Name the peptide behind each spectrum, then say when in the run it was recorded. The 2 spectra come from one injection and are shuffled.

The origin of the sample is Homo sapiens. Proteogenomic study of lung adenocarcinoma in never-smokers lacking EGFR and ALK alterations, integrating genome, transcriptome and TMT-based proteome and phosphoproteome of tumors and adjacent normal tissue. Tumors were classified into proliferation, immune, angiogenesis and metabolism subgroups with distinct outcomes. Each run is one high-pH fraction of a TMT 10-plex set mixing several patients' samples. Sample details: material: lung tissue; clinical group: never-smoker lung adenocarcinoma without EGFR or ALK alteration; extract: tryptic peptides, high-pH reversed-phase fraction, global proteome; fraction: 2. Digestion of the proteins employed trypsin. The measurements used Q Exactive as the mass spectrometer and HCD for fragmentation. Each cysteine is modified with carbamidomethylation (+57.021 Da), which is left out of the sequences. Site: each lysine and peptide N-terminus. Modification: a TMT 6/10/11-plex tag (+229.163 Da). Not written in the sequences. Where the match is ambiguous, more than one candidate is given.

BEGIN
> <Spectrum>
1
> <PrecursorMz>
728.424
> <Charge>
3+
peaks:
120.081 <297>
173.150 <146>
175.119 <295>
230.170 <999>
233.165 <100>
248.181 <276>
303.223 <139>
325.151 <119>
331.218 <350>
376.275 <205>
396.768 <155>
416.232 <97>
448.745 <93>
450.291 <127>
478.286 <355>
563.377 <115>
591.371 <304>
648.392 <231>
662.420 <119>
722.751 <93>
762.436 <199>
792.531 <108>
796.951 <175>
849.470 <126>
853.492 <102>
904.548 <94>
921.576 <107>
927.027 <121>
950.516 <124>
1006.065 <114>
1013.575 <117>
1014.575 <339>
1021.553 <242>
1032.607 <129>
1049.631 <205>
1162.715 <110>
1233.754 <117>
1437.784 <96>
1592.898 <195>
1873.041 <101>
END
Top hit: TFIGNSTAIQELFKR, 0.99
Matched peaks: 120.081 is imm. F | 175.119 is y1 | 230.170 is intact tag | 303.223 is a1 | 331.218 is b1 | 396.768 is y4²⁺ | 450.291 is a2 | 478.286 is b2 | 563.377 is a3 | 591.371 is b3 | 648.392 is b4 | 662.420 is y3-NH3 | 722.751 is p-NH3³⁺ | 762.436 is b5 | 792.531 is y4 | 796.951 is y12²⁺ | 849.470 is b6 | 853.492 is y13²⁺ | 904.548 is y5-NH3 | 921.576 is y5 | 927.027 is y14²⁺ | 950.516 is b7 | 1021.553 is b8 | 1032.607 is y6-NH3 | 1049.631 is y6 | 1162.715 is y7 | 1233.754 is y8 | 1592.898 is y12
Retention time: 160.8 min

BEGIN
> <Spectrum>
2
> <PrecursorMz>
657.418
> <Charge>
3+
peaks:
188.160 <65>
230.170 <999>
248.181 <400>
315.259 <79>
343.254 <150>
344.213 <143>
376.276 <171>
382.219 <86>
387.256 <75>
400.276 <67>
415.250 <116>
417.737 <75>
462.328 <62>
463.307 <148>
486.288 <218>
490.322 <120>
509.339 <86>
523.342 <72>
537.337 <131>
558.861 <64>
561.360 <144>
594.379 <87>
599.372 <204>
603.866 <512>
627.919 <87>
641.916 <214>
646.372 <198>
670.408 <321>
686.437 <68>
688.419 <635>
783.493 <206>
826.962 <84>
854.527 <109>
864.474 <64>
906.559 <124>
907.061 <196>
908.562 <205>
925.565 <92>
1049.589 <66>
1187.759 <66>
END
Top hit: NAALALAAKPQSK, 0.99
Matched peaks: 230.170 is intact tag | 344.213 is b1 | 376.276 is y1 | 387.256 is a2 | 415.250 is b2 | 463.307 is y2 | 486.288 is b3 | 523.342 is y5²⁺ | 558.861 is y6²⁺ | 594.379 is y7²⁺ | 599.372 is b4 | 641.916 is b9²⁺ | 670.408 is b5 | 686.437 is y9²⁺ | 688.419 is y4 | 783.493 is b6 | 854.527 is b7 | 925.565 is b8 | 1187.759 is y7
Retention time: 118.5 min